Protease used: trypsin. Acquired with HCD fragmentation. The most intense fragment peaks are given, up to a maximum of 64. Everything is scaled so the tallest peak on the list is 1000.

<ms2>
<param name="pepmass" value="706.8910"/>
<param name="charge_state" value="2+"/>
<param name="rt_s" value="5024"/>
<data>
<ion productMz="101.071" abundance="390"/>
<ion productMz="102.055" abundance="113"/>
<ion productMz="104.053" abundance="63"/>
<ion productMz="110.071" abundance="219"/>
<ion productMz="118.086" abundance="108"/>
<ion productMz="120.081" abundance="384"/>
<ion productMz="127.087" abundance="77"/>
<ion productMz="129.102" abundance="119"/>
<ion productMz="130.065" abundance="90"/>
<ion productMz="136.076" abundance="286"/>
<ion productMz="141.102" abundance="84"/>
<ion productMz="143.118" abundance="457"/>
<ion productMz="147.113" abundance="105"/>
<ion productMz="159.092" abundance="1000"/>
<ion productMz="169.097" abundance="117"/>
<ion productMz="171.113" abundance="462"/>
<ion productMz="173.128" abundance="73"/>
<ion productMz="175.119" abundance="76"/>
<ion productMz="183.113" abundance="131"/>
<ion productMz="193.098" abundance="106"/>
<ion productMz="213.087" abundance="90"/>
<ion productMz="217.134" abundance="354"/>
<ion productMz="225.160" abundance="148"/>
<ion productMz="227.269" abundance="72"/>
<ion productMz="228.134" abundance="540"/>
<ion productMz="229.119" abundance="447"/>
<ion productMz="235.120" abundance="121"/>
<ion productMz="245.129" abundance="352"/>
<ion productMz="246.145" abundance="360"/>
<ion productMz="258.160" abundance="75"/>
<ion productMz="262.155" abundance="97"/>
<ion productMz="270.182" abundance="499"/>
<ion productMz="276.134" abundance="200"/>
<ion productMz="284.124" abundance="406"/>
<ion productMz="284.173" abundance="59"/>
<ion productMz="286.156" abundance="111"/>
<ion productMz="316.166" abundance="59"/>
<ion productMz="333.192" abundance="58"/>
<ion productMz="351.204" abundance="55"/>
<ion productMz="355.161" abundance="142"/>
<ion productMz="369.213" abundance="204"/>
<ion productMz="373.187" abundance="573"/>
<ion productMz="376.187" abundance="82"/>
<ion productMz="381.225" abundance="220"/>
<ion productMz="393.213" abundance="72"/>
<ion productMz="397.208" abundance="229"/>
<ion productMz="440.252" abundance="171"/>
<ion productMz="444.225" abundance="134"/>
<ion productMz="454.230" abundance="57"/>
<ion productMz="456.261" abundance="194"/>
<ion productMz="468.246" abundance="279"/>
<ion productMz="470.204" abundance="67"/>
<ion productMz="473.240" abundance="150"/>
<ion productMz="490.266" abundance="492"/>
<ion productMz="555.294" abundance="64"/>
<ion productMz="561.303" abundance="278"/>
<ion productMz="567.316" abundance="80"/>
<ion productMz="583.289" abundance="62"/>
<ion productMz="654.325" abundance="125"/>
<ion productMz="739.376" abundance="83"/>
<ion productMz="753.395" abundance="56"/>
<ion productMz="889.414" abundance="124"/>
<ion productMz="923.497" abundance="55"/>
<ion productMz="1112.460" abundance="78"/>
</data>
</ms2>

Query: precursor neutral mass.
(m/z − 1.00728) × 2 = 1411.767 Da.

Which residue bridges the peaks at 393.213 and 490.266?
A residue mass of 97.053, that of proline (P), matches the observed gap of 97.053.

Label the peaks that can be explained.
imm. Q (101.07) | y1 (118.09) | imm. F (120.08) | AP-CO internal (141.10) | a2 (143.12) | imm. W (159.09) | AP internal (169.10) | b2 (171.11) | PD internal (213.09) | PF-CO internal (217.13) | y2-H2O (228.13) | y2-NH3 (229.12) | PF internal (245.13) | y2 (246.15) | VW-CO internal (258.16) | b3 (270.18) | FQ internal (276.13) | PDA internal (284.12) | VW internal (286.16) | APF internal (316.17) | PFQ internal (373.19) | y3-NH3 (376.19) | y3 (393.21) | PDAI internal (397.21) | APFQ internal (444.23) | b4 (456.26) | PDAIA internal (468.25) | WPDA internal (470.20) | y4-NH3 (473.24) | y4 (490.27) | y5 (561.30) | b7 (739.38) | b9 (923.50)

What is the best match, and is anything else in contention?
1. GIVWPDAIAPFQV | 0.90

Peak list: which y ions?
y1, y2, y3, y4 and y5.

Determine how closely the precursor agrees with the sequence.
A theoretical m/z of 706.8823 puts the error at +12.4 ppm.